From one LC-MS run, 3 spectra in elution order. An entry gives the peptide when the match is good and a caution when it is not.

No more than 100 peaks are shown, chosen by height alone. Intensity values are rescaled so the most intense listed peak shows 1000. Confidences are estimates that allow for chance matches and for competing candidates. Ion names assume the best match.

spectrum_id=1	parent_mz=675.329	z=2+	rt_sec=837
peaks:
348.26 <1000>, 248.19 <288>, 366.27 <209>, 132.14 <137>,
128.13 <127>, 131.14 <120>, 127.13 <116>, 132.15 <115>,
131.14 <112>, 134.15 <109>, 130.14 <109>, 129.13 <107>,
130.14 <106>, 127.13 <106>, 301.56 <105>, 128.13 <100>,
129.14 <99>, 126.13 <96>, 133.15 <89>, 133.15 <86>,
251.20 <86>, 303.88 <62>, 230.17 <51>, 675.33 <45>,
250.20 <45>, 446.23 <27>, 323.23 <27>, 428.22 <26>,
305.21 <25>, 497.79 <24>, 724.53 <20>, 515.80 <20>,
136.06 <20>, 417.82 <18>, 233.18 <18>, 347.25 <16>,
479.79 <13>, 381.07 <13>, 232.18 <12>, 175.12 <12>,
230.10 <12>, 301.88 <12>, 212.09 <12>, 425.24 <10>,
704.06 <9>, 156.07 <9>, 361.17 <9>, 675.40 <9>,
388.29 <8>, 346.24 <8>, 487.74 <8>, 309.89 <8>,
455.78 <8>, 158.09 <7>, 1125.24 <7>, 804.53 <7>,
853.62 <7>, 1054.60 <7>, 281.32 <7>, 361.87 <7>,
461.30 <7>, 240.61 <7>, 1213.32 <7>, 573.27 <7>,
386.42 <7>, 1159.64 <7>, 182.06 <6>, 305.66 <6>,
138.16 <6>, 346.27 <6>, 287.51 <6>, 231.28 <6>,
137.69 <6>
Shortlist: none found

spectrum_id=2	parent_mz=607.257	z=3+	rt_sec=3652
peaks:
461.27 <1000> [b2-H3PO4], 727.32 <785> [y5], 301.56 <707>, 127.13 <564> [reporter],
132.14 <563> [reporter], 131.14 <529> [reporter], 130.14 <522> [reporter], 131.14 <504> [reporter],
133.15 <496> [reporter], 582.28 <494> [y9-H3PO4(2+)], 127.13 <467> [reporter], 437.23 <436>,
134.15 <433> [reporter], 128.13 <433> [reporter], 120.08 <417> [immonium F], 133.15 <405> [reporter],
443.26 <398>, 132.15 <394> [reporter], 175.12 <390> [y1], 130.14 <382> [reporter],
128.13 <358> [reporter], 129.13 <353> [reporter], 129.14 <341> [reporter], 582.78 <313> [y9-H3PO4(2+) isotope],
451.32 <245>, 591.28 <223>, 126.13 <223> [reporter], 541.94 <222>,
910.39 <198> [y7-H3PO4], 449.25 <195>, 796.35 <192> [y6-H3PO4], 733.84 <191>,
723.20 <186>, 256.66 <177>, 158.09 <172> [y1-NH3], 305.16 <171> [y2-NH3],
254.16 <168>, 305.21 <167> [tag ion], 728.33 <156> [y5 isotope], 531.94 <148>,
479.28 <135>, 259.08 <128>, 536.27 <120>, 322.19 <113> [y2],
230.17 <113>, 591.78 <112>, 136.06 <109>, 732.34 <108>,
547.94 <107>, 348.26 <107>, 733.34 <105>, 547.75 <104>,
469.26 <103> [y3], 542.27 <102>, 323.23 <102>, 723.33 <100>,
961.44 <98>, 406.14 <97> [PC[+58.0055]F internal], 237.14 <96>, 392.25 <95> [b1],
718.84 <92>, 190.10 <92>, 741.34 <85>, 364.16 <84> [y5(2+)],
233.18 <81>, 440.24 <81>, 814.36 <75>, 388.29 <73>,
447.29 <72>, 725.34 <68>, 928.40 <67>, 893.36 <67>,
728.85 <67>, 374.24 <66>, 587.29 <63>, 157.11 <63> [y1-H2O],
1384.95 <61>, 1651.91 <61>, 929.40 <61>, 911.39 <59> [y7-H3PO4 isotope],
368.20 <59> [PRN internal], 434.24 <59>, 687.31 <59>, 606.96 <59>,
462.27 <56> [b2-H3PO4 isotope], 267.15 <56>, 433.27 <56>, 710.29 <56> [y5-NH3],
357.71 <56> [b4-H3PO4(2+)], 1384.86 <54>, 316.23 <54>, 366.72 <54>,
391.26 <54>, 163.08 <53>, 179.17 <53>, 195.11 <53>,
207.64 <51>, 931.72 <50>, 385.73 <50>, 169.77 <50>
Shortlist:
- [+304.2071]-SS[+79.9663]PRNS[+79.9663]PC[+58.0055]FFR: 0.90
Protein match: Phosphodiesterase (Pde4b, Q8VBU5)

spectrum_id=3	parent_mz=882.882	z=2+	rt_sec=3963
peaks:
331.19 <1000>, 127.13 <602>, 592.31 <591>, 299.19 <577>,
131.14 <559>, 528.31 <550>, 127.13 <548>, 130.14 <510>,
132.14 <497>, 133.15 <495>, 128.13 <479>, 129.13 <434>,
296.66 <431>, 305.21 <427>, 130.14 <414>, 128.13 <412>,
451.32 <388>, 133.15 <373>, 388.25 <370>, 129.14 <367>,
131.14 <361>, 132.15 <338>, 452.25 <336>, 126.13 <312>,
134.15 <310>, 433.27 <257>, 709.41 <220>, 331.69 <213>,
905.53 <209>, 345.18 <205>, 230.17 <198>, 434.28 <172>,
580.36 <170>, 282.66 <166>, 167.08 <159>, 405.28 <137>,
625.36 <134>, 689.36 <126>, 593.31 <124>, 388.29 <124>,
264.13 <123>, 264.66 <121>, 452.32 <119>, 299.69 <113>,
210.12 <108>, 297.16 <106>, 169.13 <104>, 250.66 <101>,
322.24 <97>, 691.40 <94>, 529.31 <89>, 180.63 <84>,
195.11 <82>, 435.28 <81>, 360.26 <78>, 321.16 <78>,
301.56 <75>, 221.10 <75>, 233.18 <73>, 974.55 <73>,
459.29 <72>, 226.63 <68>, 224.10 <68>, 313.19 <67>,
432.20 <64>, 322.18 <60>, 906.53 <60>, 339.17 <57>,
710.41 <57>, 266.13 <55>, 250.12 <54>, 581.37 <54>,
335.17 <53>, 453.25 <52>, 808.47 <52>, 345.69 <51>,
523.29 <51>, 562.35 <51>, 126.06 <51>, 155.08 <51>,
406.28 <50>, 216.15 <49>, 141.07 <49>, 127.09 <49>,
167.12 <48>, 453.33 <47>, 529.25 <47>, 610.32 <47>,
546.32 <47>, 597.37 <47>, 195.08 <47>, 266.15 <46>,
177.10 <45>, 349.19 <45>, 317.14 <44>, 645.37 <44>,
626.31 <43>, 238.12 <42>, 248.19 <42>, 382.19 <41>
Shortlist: none found

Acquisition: This one is from Mus musculus. Conditions of this sample: material: brain. The digestion used trypsin. MS2 spectra: HCD, acquired on Q Exactive HF.